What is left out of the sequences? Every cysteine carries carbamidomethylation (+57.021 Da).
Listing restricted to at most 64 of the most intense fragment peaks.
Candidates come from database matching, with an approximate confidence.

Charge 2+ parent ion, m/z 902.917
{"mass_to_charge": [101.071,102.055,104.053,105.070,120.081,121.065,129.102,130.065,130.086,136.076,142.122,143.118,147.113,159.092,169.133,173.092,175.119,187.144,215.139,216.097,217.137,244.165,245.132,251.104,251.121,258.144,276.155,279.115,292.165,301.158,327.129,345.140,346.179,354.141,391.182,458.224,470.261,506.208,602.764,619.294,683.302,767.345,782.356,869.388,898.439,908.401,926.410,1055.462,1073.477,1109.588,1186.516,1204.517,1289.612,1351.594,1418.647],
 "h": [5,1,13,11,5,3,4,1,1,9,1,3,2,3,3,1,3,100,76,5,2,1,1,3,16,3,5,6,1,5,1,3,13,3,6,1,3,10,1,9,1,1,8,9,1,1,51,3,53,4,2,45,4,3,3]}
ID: (+42.01)-DTKTLMFGSYLDDEK [toss-up]; DTK(+42.01)TLMFGSYLDDEK [toss-up]
The peaks do not settle the modification site.
Organism: Homo sapiens
Precursor neutral mass: 1803.819 Da
Marked peaks (top candidate):
mz,ion
187.144,int TL-CO
215.139,int TL
1073.477,y9
926.410,y8
1204.517,y10
251.121,int MF-CO
346.179,int TLM
104.053,immonium M
506.208,y4
136.076,immonium Y
619.294,y5
869.388,y7
782.356,y6
391.182,y3
279.115,int MF
120.081,immonium F
276.155,y2
129.102,y1-H2O
258.144,y2-H2O
1418.647,y12
1055.462,y9-H2O
251.104,int SY
217.137,int LM-CO
147.113,y1
1186.516,y10-H2O
908.401,y8-H2O
130.086,y1-NH3
245.132,int LM
602.764,y10^2
102.055,immonium E

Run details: Derived from Homo sapiens. Experimental condition: extract: depleted plasma, basic reversed-phase peptide fraction; fraction: 2. Digestion of the proteins employed trypsin. Acquired with HCD fragmentation.